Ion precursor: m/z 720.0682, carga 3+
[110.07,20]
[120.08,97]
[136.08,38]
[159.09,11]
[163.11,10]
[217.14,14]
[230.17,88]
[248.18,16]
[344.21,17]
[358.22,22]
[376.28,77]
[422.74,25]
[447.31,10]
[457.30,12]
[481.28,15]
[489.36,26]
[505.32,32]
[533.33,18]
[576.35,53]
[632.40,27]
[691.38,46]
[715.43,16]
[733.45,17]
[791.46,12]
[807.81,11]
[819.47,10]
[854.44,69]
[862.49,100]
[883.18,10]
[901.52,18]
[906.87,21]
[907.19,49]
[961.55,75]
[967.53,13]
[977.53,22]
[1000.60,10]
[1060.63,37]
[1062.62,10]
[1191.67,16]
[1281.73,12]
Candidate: (+229.16)-FGVVTEVVMIYDAEK(+229.16)
Chance of being right: 0.99
Mods: a TMT 6/10/11-plex tag on the N-terminus and a TMT 6/10/11-plex tag on K15 | Elemental formula: C94[13C]8H162N18[15N]2O28S | Calculated monoisotopic mass: 2157.1797 Da | Matched intensity: 68% | Bond coverage: 12 of 14 | Source protein: DAZ-associated protein 1 (Dazap1, Q9JII5) | Residues: 136-150 | Taxon: Mus musculus | Neutral mass: 2157.183 Da
Peaks accounted for: b6 862.49 | imm. F 120.08 | whole tag 230.17 | y1 376.28 | b7 961.55 | y5 854.44 | y3 576.35 | y4 691.38 | imm. Y 136.08 | b8 1060.63 | y2 505.32 | b4 632.40 | b3 533.33 | b5 733.45 | b9 1191.67 | b5-18 715.43 | y6 967.53

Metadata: Species of origin: Mus musculus. Conditions of this sample: strain: C57BL/6N; sex: male and female mixed in TMT set. Proteolysis was carried out with trypsin. For these measurements the instrument was Orbitrap Exploris 240 and fragmentation was done by HCD.